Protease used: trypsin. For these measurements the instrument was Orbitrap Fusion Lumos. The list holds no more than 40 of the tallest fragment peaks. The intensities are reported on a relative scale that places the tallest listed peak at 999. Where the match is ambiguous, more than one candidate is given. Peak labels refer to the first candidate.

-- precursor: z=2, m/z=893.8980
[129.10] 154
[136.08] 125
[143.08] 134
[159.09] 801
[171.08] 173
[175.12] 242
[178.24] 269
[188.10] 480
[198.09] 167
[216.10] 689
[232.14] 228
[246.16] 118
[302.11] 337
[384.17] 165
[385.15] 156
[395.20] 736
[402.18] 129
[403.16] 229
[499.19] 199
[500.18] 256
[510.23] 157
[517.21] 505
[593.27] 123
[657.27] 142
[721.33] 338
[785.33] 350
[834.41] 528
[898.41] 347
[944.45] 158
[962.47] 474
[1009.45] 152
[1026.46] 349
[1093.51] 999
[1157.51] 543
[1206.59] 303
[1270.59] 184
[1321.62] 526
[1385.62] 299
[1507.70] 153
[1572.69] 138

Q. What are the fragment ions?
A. {"1093.51": "y9-CH4SO", "159.09": "Imm-W", "395.20": "y3", "216.10": "b2", "1157.51": "y9", "834.41": "y7-CH4SO", "1321.62": "y11-CH4SO", "517.21": "b4", "188.10": "a2", "962.47": "y8-CH4SO", "785.33": "y6", "1026.46": "y8", "898.41": "y7", "721.33": "y6-CH4SO", "302.11": "WD internal", "1206.59": "y10-CH4SO", "1385.62": "y11", "500.18": "b4-NH3", "175.12": "y1", "403.16": "TWD internal", "232.14": "y2", "499.19": "b4-H2O", "1270.59": "y10", "198.09": "b2-H2O", "384.17": "b3-H2O", "510.23": "y4", "385.15": "b3-NH3", "1507.70": "y12-CH4SO", "1009.45": "y8-NH3", "657.27": "y5", "402.18": "b3", "136.08": "Imm-Y", "593.27": "y5-CH4SO"}

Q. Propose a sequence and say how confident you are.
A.
- NTWDIMQLQM[+15.9949]DYGR, 0.99

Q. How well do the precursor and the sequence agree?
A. The computed m/z is 893.8980; the error is therefore 0.0 ppm.

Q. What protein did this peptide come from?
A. Efflux transporter outer membrane subunit (D2S45_00540, A0A3R8G7R4), residues 198 to 211 (shared; other genes: 13).

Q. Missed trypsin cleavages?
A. Zero missed sites.